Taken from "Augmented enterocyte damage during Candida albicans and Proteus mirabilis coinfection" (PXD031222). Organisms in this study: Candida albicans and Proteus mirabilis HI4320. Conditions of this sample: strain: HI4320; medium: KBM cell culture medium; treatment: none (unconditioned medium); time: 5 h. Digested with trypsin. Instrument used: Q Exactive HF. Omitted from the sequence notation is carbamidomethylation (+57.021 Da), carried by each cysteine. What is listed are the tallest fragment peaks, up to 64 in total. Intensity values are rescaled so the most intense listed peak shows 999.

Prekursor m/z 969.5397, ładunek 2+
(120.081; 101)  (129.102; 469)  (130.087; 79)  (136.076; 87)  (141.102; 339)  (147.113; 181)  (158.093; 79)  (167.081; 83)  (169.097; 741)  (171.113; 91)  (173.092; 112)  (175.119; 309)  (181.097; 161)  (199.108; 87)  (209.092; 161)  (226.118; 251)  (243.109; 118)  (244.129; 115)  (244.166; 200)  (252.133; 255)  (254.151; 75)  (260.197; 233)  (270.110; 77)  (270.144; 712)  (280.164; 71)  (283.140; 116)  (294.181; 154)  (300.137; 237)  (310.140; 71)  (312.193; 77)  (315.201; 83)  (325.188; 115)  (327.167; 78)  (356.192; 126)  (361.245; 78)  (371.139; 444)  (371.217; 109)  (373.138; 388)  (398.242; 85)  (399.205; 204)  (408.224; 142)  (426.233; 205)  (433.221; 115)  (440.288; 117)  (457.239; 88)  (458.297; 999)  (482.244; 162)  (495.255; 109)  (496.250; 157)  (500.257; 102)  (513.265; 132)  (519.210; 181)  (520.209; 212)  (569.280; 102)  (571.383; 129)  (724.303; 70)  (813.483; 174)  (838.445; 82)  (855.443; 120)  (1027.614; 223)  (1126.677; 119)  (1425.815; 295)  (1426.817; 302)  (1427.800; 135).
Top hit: DKPATPAMVTINQLPTLK (0.99)
Modifications: none
Chemical formula: C86H148N22O26S
Calculated monoisotopic mass: 1937.0656 Da
Matched intensity: 50%
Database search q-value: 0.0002
From protein: Tail-specific protease (C-terminal-processing peptidase) (prc, B4ETI8)
Species: Proteus mirabilis
Measured neutral mass: 1937.065 Da
Specificity: one end was not made by the enzyme
Order not shown by the fragments: D1-K2, P3-T5, P6-M8, T10-I11, N12-Q13
What each peak is: 147.113 [y1], 260.197 [y2], 361.245 [y3], 458.297 [y4], 571.383 [y5], 813.483 [y7], 1027.614 [y9], 1126.677 [y10], 1425.815 [y13], 244.129 [b2], 513.265 [b5], 129.102 [y1-H2O], 130.087 [y1-NH3], 440.288 [y4-H2O], 226.118 [b2-H2O], 495.255 [b5-H2O], 252.133 [internal PAT-H2O], 270.144 [internal PAT], 294.181 [internal LPT-H2O], 300.137 [internal PAM], 312.193 [internal LPT], 356.192 [internal INQ], 398.242 [internal KPAT], 399.205 [internal PAMV], 457.239 [internal TINQ], 500.257 [internal PAMVT], 1426.817 [y13 isotope]